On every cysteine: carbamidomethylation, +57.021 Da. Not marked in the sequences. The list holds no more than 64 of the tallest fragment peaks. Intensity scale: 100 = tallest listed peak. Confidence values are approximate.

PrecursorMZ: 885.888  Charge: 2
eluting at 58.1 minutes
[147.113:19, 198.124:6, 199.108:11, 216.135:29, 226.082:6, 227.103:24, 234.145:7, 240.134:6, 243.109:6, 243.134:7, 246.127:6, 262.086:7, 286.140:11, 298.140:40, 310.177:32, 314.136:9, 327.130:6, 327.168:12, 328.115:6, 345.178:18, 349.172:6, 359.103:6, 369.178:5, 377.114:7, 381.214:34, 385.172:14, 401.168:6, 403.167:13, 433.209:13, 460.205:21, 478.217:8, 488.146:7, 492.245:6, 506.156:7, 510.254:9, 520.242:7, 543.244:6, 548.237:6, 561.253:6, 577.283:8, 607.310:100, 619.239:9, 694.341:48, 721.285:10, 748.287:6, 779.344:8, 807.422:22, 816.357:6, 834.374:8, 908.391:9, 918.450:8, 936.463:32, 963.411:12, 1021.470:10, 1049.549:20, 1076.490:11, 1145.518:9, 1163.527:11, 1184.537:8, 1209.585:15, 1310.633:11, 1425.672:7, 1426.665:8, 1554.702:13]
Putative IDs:
- NQDTQYLESDVEDSK | high
Elemental formula: C72H111N19O33 | Cleavages seen: 10 of 14 | Stretches of unproven order: N1-Q2, D3-Q5, S9-D10
Fragment annotation: 216.135 y2-H2O, 460.205 y4-H2O, 147.113 y1, 1021.470 y9, 908.391 y8, 779.344 y7, 577.283 y5, 478.217 y4, 1184.537 y10, 234.145 y2, 226.082 b2-NH3, 243.109 b2, 349.172 y3
Probably mixed in: SKEDTCIELSPEAYK (2+, m/z 885.42): 310.177 y2, 345.178 b3, 381.214 y3, 510.254 y4, 561.253 b5, 607.310 y5, 694.341 y6, 721.285 b6, 807.422 y7, 936.463 y8, 963.411 b8, 1049.549 y9, 1076.490 b9, 1163.527 b10, 1209.585 y10, 1310.633 y11, 1554.702 y13

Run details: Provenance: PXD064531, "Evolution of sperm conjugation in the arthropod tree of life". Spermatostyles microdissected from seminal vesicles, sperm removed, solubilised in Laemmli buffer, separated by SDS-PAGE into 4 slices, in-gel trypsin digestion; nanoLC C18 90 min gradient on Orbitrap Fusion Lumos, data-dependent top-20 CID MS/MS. Proteins were subjected to digestion with trypsin. MS/MS acquired on Orbitrap Fusion Lumos.